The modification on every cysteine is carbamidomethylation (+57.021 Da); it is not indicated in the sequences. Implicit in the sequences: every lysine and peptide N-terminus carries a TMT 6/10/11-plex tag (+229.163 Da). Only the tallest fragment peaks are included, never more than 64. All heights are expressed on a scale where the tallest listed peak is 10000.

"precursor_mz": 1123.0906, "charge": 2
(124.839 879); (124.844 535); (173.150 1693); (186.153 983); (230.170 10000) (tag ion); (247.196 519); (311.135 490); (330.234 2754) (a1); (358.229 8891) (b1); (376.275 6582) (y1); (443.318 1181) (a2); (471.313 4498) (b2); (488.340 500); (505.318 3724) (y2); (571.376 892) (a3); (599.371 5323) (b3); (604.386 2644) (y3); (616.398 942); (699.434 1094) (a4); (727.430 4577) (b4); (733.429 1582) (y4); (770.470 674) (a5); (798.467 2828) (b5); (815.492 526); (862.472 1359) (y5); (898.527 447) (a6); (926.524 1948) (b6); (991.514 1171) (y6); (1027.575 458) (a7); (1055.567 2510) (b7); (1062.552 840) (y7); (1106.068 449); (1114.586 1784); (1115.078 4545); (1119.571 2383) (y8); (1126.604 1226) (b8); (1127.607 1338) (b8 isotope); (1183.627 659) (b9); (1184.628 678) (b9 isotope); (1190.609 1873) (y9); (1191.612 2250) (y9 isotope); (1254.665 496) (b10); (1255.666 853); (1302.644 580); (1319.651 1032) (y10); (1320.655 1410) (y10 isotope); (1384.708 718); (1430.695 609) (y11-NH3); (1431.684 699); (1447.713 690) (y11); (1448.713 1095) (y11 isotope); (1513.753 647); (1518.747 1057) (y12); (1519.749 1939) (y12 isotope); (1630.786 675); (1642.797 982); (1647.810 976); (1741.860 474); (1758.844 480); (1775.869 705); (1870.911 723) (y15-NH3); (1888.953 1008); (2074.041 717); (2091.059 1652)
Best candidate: QLQQAQEAGAEEEVEK [confident]
Error: +1.2 ppm | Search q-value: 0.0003 | Protein's organism: Rattus norvegicus | Measured neutral mass: 2244.167 Da

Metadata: organism=Rattus norvegicus. Enzyme used for proteolysis: trypsin. MS instrument: Q Exactive | fragmentation: HCD.